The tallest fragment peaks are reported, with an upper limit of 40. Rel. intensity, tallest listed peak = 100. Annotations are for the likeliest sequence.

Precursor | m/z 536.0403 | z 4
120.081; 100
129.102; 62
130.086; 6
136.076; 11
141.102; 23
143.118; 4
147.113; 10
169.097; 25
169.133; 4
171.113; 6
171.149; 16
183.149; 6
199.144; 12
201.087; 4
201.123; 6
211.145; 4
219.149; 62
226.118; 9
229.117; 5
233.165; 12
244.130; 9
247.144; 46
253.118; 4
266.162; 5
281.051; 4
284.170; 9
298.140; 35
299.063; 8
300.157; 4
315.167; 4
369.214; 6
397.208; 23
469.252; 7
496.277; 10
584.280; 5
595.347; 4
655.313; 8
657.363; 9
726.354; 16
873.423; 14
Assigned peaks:
  147.113 y1
  284.170 y2
  469.252 y4
  584.280 y5
  655.313 y6
  726.354 y7
  873.423 y8
  247.144 b2
  657.363 b6
  129.102 y1-H2O
  130.086 y1-NH3
  266.162 y2-H2O
  219.149 a2
  141.102 internal-PA-CO
  143.118 internal-VA-CO
  169.097 internal-PA
  171.113 internal-VA
  171.149 internal-VV-CO
  183.149 internal-LP-CO
  199.144 internal-VV
  201.087 internal-AE
  201.123 internal-EV-CO
  211.145 internal-LP
  229.117 internal-EV
  244.130 internal-DK
  298.140 internal-PAE
  300.157 internal-AEV
  315.167 internal-ADK
  397.208 internal-PAEV
  496.277 internal-PAEVV
  595.347 internal-PAEVVV
  120.081 imm F
Likeliest peptide: VFLPAEVVVADKFAADANHK
Confidence: 90%
Formula: C99H153N25O28
Monoisotopic mass: 2140.1317 Da
Precursor error: +0.2 ppm
Backbone bonds with an ion: 9 of 19
Order not shown by the fragments: V1-F2, L3-E6, V7-K12, A17-N18

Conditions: The digesting enzyme was trypsin. Instrument used: Q Exactive HF. Fragmentation used: HCD.